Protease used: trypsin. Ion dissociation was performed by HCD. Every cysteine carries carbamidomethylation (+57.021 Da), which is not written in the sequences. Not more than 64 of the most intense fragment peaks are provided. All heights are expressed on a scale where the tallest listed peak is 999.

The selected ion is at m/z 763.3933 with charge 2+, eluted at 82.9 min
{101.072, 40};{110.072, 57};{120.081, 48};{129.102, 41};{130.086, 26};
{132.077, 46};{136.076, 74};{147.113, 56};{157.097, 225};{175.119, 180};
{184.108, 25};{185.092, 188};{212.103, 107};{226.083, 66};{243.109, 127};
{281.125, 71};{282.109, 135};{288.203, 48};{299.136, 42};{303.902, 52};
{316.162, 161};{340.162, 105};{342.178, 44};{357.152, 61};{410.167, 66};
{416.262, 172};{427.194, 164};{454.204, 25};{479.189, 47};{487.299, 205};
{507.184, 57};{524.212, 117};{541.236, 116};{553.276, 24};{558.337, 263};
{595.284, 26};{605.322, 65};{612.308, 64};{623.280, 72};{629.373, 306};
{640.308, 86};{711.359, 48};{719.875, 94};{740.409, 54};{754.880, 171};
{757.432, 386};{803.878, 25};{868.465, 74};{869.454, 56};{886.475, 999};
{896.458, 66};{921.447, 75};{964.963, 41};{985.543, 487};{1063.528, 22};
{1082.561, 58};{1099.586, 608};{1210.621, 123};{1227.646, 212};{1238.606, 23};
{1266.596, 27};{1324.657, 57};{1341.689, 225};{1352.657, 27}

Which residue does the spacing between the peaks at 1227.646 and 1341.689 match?
Peak-to-peak difference 114.043; matches asparagine (N), residue mass 114.043.

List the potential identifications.
SPNQNVQ[Deamidated]QAAAGALR 99%

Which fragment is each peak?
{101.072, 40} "imm(Q)";{110.072, 57} "none";{120.081, 48} "none";{129.102, 41} "none";{130.086, 26} "none";
{132.077, 46} "none";{136.076, 74} "none";{147.113, 56} "none";{157.097, 225} "a2";{175.119, 180} "y1";
{184.108, 25} "PN-CO internal";{185.092, 188} "b2";{212.103, 107} "PN internal";{226.083, 66} "none";{243.109, 127} "NQ internal";
{281.125, 71} "b3-H2O";{282.109, 135} "b3-NH3";{288.203, 48} "y2";{299.136, 42} "b3";{303.902, 52} "none";
{316.162, 161} "none";{340.162, 105} "PNQ internal";{342.178, 44} "QNV internal";{357.152, 61} "NQN internal";{410.167, 66} "b4-NH3";
{416.262, 172} "y4";{427.194, 164} "b4";{454.204, 25} "PNQN internal";{479.189, 47} "none";{487.299, 205} "y5";
{507.184, 57} "none";{524.212, 117} "b5-NH3";{541.236, 116} "b5";{553.276, 24} "PNQNV internal";{558.337, 263} "y6";
{595.284, 26} "none";{605.322, 65} "none";{612.308, 64} "a6";{623.280, 72} "b6-NH3";{629.373, 306} "y7";
{640.308, 86} "b6";{711.359, 48} "y14-NH3++";{719.875, 94} "y14++";{740.409, 54} "y8-NH3";{754.880, 171} "parent-NH3++";
{757.432, 386} "y8";{803.878, 25} "none";{868.465, 74} "none";{869.454, 56} "y9-NH3";{886.475, 999} "y9";
{896.458, 66} "none";{921.447, 75} "none";{964.963, 41} "none";{985.543, 487} "y10";{1063.528, 22} "none";
{1082.561, 58} "y11-NH3";{1099.586, 608} "y11";{1210.621, 123} "y12-NH3";{1227.646, 212} "y12";{1238.606, 23} "none";
{1266.596, 27} "none";{1324.657, 57} "y13-NH3";{1341.689, 225} "y13";{1352.657, 27} "none"